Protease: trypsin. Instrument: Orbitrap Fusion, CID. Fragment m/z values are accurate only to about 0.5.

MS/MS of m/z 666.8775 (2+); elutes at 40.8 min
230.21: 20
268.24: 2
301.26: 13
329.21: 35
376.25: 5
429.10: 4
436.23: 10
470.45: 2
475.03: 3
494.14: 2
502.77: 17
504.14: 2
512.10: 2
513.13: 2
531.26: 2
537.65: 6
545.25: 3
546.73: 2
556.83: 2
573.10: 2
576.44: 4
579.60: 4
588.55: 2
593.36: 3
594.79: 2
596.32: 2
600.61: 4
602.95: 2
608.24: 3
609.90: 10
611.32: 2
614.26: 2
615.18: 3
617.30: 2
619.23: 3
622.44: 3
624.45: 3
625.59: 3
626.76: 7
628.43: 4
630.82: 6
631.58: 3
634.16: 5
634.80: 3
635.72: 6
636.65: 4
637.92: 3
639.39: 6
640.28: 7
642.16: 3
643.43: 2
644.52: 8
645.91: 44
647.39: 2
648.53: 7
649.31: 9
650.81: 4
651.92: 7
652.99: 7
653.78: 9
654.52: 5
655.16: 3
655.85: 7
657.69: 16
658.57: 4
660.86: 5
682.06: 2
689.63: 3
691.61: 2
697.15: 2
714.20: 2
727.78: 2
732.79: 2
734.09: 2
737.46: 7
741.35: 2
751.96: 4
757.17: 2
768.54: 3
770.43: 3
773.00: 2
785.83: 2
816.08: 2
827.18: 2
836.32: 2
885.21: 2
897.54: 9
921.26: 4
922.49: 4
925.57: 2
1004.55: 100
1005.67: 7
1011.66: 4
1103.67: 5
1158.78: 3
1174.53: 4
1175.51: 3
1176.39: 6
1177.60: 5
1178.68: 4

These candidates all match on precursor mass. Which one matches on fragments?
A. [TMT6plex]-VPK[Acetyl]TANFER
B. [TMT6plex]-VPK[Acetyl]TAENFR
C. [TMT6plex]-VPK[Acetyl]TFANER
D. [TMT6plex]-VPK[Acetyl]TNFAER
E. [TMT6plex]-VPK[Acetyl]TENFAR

Choice B, [TMT6plex]-VPK[Acetyl]TAENFR. Matches (b and y ions) = 10 for A, 13 for B, 9 for C, 9 for D and 10 for E.

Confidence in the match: good, 95%
Fragment annotation: 301.26 -> a1, 329.21 -> b1, 436.23 -> y3, 502.77 -> y8^2+, 596.32 -> b3, 657.69 -> p-H2O^2+, 737.46 -> y6, 768.54 -> b5, 897.54 -> b6, 1004.55 -> y8, 1005.67 -> y8 isotope, 1011.66 -> b7, 1158.78 -> b8